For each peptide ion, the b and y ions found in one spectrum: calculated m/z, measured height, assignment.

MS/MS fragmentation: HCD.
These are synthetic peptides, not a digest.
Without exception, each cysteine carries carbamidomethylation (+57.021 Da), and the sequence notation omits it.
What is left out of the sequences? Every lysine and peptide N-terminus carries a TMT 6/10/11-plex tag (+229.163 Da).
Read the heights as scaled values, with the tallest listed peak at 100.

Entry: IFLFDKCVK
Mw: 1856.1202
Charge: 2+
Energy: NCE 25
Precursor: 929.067
MZ: [343.254,376.276,490.323,496.820,554.333,603.407,635.375,741.433,750.475,757.944,865.502,992.633,1107.660,1254.728,1481.859,1514.880]
i: [23,25,14,100,8,9,7,8,13,13,63,71,11,11,14,14]
ion: ["b1","y1","b2","y4²⁺","y5²⁺","b3","y3","b8²⁺","b4","y8²⁺","b5","y4","y5","y6","b8","y8"]

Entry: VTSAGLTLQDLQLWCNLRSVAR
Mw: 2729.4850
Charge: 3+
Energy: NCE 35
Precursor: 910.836
MZ: [175.119,246.156,329.239,408.246,430.286,432.257,517.318,581.301,588.358,637.843,645.377,701.872,758.414,815.485,815.928,859.509,879.957,936.499,972.593,975.515,987.023,1043.565,1072.076,1100.651,1107.594,1151.110,1161.595,1193.641,1201.634,1215.678,1243.175,1278.694,1328.762]
i: [38,3,30,5,8,11,9,6,14,5,21,5,100,6,5,33,6,8,11,5,8,6,11,9,15,18,5,6,55,35,6,23,8]
ion: ["y1","y2","b1","y7²⁺","b2","y4","b3","y9²⁺","y5","y10²⁺","b5","y11²⁺","y12²⁺","y7","y13²⁺","b7","y14²⁺","y15²⁺","b8","y8","y16²⁺","y17²⁺","y18²⁺","b9","y19²⁺","y20²⁺","y9","b19²⁺","y21²⁺","b10","b20²⁺","b21²⁺","b11"]

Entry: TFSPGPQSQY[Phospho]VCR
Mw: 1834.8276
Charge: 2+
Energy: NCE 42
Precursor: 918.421
MZ: [175.119,331.218,335.150,478.286,565.318,662.371,677.248,719.393,805.306,892.338,944.504,1031.536,1117.450,1271.524,1505.624]
i: [40,100,20,62,76,4,7,44,4,16,9,5,11,17,3]
ion: ["y1","b1","y2","b2","b3","b4","y4","b5","y5","y6","b7","b8","y8","y10","y12"]

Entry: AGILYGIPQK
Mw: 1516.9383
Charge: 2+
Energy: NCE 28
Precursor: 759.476
MZ: [301.207,358.229,376.276,471.313,504.334,584.397,601.387,714.471,747.460,771.493,804.482,917.566,934.556,1047.640,1142.677,1160.724,1217.745]
i: [11,8,12,26,1,26,100,5,22,25,20,44,15,11,2,2,4]
ion: ["b1","b2","y1","b3","y2","b4","y3","y4","b5","y5","b6","b7","y6","y7","b9","y8","y9"]